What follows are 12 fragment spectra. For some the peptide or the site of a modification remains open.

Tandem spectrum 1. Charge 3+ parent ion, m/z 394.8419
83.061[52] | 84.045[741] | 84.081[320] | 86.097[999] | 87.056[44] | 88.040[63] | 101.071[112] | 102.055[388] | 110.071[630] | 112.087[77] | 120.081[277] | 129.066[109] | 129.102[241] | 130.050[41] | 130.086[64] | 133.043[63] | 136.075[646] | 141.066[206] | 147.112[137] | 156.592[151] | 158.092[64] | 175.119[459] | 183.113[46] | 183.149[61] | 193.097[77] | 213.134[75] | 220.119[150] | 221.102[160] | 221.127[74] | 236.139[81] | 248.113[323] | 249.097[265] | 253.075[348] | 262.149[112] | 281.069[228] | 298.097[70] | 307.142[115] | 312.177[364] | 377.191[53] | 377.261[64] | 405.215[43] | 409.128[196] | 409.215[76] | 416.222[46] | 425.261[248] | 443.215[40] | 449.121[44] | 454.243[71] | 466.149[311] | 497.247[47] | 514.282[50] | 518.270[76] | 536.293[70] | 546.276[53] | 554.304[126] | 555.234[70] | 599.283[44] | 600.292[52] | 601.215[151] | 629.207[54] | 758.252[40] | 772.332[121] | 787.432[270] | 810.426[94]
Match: C(+57.02)HQ(-17.03)GYELHR (leaning, 75%)
Matched peaks:
ion	m/z
immonium E-H2O	84.045
immonium L/I	86.097
immonium E	102.055
immonium H	110.071
immonium R-NH3	112.087
a1	133.043
immonium Y	136.075
y2^2	156.592
y1-NH3	158.092
y1	175.119
y3^2	213.134
internal HQ(-17.03)-CO	221.102
internal HQ(-17.03)	249.097
b2	298.097
y2	312.177
b3	409.128
y3	425.261
y7^2	443.215
b4-NH3	449.121
b4	466.149
y4-H2O	536.293
y4	554.304
a5	601.215
b5	629.207
b6	758.252

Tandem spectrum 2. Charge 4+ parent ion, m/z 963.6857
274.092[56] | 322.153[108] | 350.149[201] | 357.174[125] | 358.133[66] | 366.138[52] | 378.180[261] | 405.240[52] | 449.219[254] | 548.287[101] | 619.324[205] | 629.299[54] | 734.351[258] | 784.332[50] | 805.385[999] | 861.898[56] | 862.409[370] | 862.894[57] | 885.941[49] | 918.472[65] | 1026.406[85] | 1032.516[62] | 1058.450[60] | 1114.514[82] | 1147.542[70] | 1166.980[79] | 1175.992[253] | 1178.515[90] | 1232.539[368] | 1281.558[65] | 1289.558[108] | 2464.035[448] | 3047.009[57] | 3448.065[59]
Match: YWC(+57.02)N(+0.98)DGKTPGAVNAC(+57.02)HLSC(+57.02)SALLQDNIADAVAC(+57.02)AK (leaning, 70%) / YWC(+57.02)NDGKTPGAVN(+0.98)AC(+57.02)HLSC(+57.02)SALLQDNIADAVAC(+57.02)AK (doubtful, 10%)
Organism: Homo sapiens
Matched peaks, taking the likeliest candidate:
ion	m/z
a2	322.153
b2	350.149
y3	378.180
y4	449.219
y5	548.287
y6	619.324
y12-H2O^2	629.299
y7	734.351
b21^3	784.332
y8	805.385
y9	918.472
b8	1026.406
y10	1032.516
y11	1147.542
b21-H2O^2	1166.980
b21^2	1175.992
b22^2	1232.539
b22	2464.035

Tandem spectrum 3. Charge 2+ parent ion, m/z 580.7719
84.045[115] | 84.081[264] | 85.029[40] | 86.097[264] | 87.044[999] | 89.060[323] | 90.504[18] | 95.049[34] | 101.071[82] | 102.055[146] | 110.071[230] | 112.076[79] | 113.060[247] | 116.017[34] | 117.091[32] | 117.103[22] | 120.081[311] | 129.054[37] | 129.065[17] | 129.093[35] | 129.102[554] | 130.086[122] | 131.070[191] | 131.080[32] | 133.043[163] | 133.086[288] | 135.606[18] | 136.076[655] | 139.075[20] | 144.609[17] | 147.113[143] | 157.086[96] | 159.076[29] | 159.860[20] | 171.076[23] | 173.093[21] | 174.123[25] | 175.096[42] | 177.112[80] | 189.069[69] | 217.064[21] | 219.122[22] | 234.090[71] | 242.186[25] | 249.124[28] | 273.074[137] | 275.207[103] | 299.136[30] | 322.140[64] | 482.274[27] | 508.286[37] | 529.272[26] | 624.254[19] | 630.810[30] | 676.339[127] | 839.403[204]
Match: TGYYFD(-18.01)GISR (doubtful, 30%) / TGYYFDGIS(-18.01)R (doubtful, 10%)
Matched peaks, taking the likeliest candidate:
ion	m/z
immonium L/I	86.097
immonium F	120.081
a2	131.080
immonium Y	136.076
b2	159.076
b3	322.140
y5	529.272
y6	676.339
y7	839.403

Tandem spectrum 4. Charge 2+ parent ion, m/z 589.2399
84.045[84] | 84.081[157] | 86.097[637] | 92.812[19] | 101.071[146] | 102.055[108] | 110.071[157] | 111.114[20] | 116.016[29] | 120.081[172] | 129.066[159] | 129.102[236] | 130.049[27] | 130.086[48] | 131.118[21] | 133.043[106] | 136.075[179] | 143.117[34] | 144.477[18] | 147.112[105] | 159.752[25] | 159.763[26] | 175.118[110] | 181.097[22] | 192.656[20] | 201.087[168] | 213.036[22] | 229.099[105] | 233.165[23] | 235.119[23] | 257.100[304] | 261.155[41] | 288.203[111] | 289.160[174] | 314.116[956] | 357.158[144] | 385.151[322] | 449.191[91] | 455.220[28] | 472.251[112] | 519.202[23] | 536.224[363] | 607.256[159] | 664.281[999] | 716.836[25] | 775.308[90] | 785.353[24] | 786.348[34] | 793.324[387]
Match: C(+39.99)LGAEGASC(+57.02)GGR (leaning, 75%)
Matched peaks:
ion	m/z
immonium E-H2O	84.045
immonium L/I	86.097
internal GA-CO	101.071
immonium E	102.055
a1	116.016
internal GA	129.066
immonium C(cam)	133.043
y1	175.118
internal AE	201.087
a2	229.099
y3	289.160
b3	314.116
a4	357.158
b4	385.151
y4	449.191
y5-NH3	519.202
y5	536.224
y6	607.256
y7	664.281
y8-H2O	775.308
y8	793.324

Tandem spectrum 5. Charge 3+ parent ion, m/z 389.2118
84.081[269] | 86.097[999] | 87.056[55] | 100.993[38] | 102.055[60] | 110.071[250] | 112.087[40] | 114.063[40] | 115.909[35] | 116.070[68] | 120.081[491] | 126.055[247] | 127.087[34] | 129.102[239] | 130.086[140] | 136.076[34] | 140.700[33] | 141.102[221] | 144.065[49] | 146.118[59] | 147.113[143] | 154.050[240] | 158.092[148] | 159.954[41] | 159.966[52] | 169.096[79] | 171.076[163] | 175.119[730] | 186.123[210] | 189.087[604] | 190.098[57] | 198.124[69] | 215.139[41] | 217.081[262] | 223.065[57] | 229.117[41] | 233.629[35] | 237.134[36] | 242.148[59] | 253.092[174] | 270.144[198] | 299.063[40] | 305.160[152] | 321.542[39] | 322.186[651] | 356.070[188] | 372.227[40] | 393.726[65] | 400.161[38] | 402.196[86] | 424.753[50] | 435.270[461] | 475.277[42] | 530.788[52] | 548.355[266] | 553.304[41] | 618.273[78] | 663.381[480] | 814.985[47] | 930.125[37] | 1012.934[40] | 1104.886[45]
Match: SETK(+57.02)DLLFR (leaning, 75%)
Matched peaks:
ion	m/z
immonium L/I	86.097
immonium E	102.055
immonium R-NH3	112.087
immonium F	120.081
y1-NH3	158.092
y1	175.119
a2	189.087
b2	217.081
internal DL	229.117
y2-NH3	305.160
y2	322.186
internal TK(+57.02)D	402.196
y6^2	424.753
y3	435.270
y7^2	475.277
y8-H2O^2	530.788
y4	548.355
b5	618.273
y5	663.381

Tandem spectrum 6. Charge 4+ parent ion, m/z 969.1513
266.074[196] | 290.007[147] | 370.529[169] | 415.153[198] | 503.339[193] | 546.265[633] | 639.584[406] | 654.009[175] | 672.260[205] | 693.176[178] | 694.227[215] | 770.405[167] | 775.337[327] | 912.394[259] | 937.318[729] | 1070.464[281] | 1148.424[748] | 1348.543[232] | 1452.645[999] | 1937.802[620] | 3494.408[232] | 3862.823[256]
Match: DQGNQEQDPNISNGEEEEEKEPGEVGTHNDNQER with a sodium ion in place of a proton (+21.982 Da) (unlocalised) (tentative, 40%)
Matched peaks:
ion	m/z
b4	415.153
y4	546.265
y6	775.337
y7	912.394
b8	937.318
y9	1070.464
b10	1148.424
b12	1348.543
y13	1452.645

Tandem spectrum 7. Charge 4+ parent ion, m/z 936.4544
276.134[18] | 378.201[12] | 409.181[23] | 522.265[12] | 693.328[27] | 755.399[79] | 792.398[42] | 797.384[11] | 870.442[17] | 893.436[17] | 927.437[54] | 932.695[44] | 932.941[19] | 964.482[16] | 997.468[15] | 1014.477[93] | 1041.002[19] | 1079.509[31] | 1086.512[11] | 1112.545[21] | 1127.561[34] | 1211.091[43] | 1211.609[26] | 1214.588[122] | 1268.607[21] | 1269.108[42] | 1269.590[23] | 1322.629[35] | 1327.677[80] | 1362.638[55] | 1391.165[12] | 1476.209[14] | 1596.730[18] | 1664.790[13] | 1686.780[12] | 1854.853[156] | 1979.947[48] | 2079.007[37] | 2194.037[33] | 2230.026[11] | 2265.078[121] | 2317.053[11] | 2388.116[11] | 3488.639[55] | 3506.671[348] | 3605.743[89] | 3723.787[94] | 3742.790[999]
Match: HVGDLGNVTADKDGVADVSIEDSVISLSGDHC(+57.02)IIGR plus a sodium ion in place of a proton (+21.982 Da), site not determined (fairly confident, 90%)
Organism: Homo sapiens
Matched peaks:
ion	m/z
y6^2	378.201
b4	409.181
b5	522.265
b7	693.328
y6	755.399
b8	792.398
b9	893.436
y8	927.437
b10	964.482
y9	1014.477
b11	1079.509
y10	1127.561
y23^2	1211.091
y11	1214.588
y24^2	1268.607
y24^2+i	1269.108
b13	1322.629
y12	1327.677
b14-NH3	1362.638
y28^2	1476.209
b17	1664.790
y18	1979.947
y19	2079.007
y20	2194.037
b22	2230.026
y21	2265.078
b23	2317.053
y34-H2O	3488.639
y34	3506.671
y35	3605.743
precursor	3742.790

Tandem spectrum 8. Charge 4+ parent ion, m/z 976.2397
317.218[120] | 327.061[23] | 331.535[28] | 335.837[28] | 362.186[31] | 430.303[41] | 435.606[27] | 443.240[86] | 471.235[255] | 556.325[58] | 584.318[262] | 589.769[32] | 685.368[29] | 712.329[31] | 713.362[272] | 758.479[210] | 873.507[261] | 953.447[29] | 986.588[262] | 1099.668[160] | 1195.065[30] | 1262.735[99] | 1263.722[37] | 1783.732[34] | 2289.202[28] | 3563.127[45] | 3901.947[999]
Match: SFVHLEPM(+15.99)SHELPC(+57.02)GHTQTVQAHYILN(+0.98)GGTLLGLK (tentative, 60%) / SFVHLEP(+15.99)MSHELPC(+57.02)GHTQTVQAHYILN(+0.98)GGTLLGLK (doubtful, 20%)
Matched peaks, taking the likeliest candidate:
ion	m/z
y3	317.218
y4	430.303
a4	443.240
b4	471.235
a5	556.325
b5	584.318
a6	685.368
b6	713.362
y8	758.479
y9	873.507
y10	986.588
y11	1099.668
y12	1262.735
precursor	3901.947

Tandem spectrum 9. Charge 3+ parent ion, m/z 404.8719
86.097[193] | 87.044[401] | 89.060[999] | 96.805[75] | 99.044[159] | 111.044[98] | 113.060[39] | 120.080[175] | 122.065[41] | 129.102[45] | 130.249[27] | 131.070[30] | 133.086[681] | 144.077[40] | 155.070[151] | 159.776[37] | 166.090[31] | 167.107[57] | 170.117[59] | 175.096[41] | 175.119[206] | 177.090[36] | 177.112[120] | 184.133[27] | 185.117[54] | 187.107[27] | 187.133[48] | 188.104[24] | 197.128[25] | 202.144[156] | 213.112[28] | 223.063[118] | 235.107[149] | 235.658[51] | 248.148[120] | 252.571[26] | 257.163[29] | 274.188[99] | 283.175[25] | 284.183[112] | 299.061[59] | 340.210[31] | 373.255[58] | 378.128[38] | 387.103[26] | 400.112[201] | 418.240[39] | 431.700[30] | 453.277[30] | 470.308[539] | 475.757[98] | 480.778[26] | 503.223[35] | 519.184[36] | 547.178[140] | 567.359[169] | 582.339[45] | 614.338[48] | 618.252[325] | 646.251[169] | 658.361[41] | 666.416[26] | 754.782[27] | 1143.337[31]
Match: DFDFVPPVVR with a sodium ion in place of a proton (+21.982 Da); the site is not settled (fairly confident, 90%)
Organism: Homo sapiens
Matched peaks:
ion	m/z
immonium F	120.080
y1	175.119
y3^2	187.133
a2	235.107
y4^2	235.658
y2-NH3	257.163
y2	274.188
y5^2	284.183
y3	373.255
b3	400.112
y4-NH3	453.277
y4	470.308
y8^2	475.757
a4	519.184
b4	547.178
y5	567.359
a5	618.252
b5	646.251

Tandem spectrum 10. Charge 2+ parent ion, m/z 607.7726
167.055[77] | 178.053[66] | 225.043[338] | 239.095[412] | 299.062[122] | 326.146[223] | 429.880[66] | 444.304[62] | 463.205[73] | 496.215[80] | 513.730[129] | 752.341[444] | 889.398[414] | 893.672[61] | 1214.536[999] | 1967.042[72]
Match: STHHGPEYMR (fairly confident, 90%)
Molecular formula: C51H75N17O16S | Bond coverage: 3 of 9 | Organism: Homo sapiens | Specificity: one end was not made by the enzyme | Residues whose order the peaks leave open: S1-T2, G5-R10
Matched peaks:
ion	m/z
b3	326.146
b4	463.205
y8^2	513.730
y6	752.341
y7	889.398
precursor	1214.536

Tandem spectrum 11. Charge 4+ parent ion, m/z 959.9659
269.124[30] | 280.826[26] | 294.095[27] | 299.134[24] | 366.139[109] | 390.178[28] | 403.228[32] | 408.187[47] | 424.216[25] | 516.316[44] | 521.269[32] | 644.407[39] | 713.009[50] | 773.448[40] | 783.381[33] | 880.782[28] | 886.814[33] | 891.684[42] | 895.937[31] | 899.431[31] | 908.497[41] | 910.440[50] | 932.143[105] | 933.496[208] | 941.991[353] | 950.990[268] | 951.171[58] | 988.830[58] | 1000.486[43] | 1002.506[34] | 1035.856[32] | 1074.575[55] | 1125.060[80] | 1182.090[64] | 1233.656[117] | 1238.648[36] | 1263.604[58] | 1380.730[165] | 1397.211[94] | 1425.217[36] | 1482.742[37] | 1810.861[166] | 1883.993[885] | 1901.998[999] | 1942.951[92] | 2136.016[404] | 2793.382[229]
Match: SLGPNSC(+57.02)SANGPGLYLIH(+57.02)GPNLYC(+57.02)YSDVEKLNAAK (doubtful, 35%)
Matched peaks:
ion	m/z
y4	403.228
y5	516.316
y6	644.407
y7	773.448
y10	1074.575
y19^2	1125.060
y25^2	1425.217
y18	2136.016

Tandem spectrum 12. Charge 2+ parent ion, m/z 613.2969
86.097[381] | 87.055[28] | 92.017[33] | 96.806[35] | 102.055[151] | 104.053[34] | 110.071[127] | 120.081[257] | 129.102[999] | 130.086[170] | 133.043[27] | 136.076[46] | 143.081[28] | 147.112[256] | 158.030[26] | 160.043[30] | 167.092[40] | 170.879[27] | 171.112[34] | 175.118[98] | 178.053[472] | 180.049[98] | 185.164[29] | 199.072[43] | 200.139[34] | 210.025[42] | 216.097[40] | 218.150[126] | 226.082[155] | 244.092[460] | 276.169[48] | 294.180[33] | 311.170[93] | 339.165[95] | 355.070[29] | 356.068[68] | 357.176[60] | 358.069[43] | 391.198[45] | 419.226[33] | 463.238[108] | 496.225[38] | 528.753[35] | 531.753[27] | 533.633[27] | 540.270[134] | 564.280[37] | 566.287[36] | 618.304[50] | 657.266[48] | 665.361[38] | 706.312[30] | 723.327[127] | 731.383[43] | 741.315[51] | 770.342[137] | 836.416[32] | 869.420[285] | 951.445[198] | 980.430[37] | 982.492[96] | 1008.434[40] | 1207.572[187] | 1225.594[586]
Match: ENIVIQC(+57.02)EAK and a sodium ion in place of a proton (+21.982 Da), position not fixed by the fragments (fairly confident, 90%)
Organism: Homo sapiens
Matched peaks:
ion	m/z
immonium L/I	86.097
immonium N	87.055
a1	102.055
y1-H2O	129.102
y1-NH3	130.086
immonium C(cam)	133.043
y1	147.112
y2-H2O	200.139
a2	216.097
y2	218.150
b2-H2O	226.082
b2	244.092
b3-H2O	339.165
b3	357.176
y9-NH3^2	540.270
y5	657.266
y6	770.342
y7	869.420
y8	982.492
b8	1008.434

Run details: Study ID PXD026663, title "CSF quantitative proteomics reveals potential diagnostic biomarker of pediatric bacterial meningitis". The sample was taken from Homo sapiens. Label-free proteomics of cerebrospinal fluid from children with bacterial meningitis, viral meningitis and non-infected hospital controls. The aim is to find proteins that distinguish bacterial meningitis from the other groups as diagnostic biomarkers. The peptides result from digestion with trypsin. Instrument = Q Exactive. Fragments with a clear isotope pattern were recalculated as singly charged ions.